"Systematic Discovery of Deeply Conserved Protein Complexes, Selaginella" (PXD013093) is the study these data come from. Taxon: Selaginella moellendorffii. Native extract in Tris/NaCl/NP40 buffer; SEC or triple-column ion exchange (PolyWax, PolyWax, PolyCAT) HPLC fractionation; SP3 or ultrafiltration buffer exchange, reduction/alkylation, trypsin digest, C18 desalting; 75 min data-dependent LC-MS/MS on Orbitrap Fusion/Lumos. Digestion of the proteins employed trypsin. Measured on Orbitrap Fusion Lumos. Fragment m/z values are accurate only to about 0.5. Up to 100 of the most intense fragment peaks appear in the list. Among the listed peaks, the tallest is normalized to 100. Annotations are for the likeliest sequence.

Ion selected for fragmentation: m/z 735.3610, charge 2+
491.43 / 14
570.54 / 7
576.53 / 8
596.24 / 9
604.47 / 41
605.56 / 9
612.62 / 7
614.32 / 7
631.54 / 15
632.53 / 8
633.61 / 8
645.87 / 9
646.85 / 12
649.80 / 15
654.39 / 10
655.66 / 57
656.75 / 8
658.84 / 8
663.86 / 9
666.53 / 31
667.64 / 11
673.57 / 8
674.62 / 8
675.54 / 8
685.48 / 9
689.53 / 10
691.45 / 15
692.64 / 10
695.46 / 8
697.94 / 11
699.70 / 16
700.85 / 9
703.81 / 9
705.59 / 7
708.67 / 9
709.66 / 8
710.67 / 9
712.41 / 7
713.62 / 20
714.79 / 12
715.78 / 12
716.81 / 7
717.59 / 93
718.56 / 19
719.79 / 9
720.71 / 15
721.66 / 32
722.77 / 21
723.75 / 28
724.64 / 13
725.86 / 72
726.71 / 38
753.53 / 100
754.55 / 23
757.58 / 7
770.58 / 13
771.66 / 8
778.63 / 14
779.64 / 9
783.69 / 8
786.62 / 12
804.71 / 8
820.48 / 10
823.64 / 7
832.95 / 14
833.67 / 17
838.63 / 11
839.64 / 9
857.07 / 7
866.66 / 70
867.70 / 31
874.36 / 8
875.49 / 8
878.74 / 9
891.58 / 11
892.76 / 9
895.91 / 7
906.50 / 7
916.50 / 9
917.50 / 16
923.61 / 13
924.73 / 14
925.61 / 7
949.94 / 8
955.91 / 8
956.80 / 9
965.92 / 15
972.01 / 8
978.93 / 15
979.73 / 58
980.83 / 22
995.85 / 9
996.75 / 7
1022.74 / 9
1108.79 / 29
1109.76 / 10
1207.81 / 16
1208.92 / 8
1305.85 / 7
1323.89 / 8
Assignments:
* 753.53 = y6
* 717.59 = b6
* 725.86 = p-18^2
* 866.66 = y7
* 979.73 = y8
* 604.47 = b5
* 666.53 = y5
* 867.70 = y7 13C
* 1108.79 = y9
* 754.55 = y6 13C
* 980.83 = y8 13C
* 718.56 = b6 13C
* 1207.81 = y10
* 491.43 = b4
* 786.62 = b7-18
* 667.64 = y5 13C
* 1109.76 = y9 13C
* 1022.74 = b8
* 605.56 = b5 13C
* 576.53 = a5
* 1323.89 = b11
* 1208.92 = y10 13C
Peptide: FDVELLSW[+31.9898]DSVK [high, 85%]
Modified residues: dioxidation on W8
Precursor mass error: -0.8 ppm
Intensity explained: 43%
Measured neutral mass: 1468.707 Da
Order not fixed by the main ion series: F1-D2, D9-V11